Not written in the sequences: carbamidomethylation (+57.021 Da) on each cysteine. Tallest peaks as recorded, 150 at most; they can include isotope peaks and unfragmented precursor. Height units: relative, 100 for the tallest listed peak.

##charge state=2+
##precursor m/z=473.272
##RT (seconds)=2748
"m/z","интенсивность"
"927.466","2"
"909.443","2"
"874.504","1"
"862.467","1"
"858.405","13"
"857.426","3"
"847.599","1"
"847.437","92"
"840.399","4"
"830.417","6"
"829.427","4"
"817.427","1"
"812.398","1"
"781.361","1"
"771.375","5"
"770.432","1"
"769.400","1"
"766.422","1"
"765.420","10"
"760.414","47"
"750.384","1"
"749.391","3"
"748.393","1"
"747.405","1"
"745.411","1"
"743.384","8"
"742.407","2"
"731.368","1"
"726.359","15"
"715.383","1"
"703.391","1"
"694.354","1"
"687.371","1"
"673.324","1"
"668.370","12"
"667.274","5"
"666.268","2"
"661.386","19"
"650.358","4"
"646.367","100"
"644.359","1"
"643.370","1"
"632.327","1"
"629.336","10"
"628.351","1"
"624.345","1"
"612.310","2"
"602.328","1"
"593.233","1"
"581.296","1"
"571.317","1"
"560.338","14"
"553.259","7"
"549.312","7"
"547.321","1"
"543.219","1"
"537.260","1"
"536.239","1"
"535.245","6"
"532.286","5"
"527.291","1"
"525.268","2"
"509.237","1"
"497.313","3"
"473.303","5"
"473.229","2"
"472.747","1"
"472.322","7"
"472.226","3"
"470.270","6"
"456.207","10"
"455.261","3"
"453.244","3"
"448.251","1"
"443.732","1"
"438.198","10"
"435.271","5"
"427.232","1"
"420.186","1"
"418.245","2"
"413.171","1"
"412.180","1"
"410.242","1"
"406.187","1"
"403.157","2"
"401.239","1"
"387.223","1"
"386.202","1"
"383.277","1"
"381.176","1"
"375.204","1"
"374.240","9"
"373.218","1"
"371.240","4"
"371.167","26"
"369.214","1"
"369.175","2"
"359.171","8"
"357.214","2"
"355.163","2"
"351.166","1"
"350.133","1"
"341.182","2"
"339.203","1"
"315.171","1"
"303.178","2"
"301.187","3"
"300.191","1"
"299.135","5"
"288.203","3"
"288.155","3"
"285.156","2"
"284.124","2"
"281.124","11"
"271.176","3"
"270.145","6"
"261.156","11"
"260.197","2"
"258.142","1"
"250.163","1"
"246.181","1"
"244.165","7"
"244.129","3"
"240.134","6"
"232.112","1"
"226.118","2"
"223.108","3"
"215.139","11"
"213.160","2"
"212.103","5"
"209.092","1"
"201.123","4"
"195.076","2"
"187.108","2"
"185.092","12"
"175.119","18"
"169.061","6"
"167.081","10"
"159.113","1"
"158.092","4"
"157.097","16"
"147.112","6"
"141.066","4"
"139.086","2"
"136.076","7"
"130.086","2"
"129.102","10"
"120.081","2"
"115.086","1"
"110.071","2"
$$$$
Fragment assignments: 147.112 is y(1) +K | 261.156 is y(2) +N | 374.240 is y(3) +L | 560.338 is y(5) +SV | 661.386 is y(6) +T | 874.504 is y(8) +NV | 285.156 is b(3) +ANV | 386.202 is b(4) +T | 129.102 is y(1)-H2O | 130.086 is y(1)-NH3 | 244.129 is y(2)-NH3 | 357.214 is y(3)-NH3 | 643.370 is y(6)-H2O | 644.359 is y(6)-NH3 | 169.061 is b(2)-NH3 | 369.175 is b(4)-NH3 | 456.207 is b(5)-NH3 | 158.092 is a(2)
First choice: ANVTSVLNK (0.90)
Elemental formula: C40H72N12O14; Theoretical neutral mass: 944.5291 Da; Cleavages seen: 6 of 8; Precursor neutral mass: 944.529 Da; Stretches of unproven order: N2-V3, S5-V6

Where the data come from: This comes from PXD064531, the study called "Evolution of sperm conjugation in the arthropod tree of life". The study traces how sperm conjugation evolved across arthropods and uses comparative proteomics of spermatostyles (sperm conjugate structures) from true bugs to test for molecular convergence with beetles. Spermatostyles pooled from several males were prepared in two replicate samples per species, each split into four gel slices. Conditions of this sample: organism: Cuerna striata; material: spermatostyles (pooled from several males); extract: SDS-PAGE gel slice, in-gel tryptic digest; fraction: gel slice 2. Digest: trypsin. Instrument of acquisition: Orbitrap Fusion Lumos.